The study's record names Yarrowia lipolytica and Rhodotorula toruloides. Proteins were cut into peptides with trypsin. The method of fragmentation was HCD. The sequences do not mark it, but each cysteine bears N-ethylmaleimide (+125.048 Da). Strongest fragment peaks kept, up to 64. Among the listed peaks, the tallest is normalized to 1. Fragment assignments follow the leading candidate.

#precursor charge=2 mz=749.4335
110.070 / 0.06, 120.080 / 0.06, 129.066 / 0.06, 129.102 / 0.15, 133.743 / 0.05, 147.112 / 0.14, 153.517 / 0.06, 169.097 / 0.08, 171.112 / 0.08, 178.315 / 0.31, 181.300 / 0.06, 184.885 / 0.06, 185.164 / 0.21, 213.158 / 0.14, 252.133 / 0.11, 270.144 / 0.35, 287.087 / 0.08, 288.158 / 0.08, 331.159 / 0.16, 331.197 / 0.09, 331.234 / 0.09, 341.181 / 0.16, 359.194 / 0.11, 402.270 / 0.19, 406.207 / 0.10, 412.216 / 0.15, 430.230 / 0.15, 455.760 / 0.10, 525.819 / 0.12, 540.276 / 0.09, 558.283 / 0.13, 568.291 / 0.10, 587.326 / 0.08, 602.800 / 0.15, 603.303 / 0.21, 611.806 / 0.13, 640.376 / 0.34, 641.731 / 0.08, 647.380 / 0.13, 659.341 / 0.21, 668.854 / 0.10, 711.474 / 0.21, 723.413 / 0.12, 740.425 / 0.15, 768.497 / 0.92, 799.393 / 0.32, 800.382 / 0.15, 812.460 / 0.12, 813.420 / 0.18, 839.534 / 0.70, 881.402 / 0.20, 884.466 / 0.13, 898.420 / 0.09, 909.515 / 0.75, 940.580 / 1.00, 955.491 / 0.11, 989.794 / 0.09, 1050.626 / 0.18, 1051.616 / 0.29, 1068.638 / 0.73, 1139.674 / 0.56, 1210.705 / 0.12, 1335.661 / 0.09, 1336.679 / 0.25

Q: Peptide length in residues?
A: 16 residues in total.

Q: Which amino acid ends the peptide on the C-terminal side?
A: Residue: lysine (K).

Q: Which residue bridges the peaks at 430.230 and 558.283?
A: Peak-to-peak difference 128.053; matches glutamine (Q), residue mass 128.059.

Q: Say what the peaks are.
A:
- y1, 147.11
- y3, 331.23
- y4, 402.27
- y7, 711.47
- y8, 768.50
- y9, 839.53
- y10, 940.58
- y11, 1068.64
- y12, 1139.67
- y13, 1210.71
- b3, 288.16
- b4, 359.19
- b5, 430.23
- b6, 558.28
- b7, 659.34
- y1-H2O, 129.10
- y11-H2O, 1050.63
- y11-NH3, 1051.62
- y11-H2O++, 525.82
- y14-H2O++, 647.38
- b2-H2O, 169.10
- b3-H2O, 270.14
- b4-H2O, 341.18
- b5-H2O, 412.22
- b6-H2O, 540.28
- a4, 331.20
- precursor-H2O++, 740.43
- internal-AG, 129.07
- internal-VA, 171.11
- internal-LV-CO, 185.16
- internal-LV, 213.16
- internal-STAA, 331.16

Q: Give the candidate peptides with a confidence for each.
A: VSTAAQTAGPLVAAIK - 0.99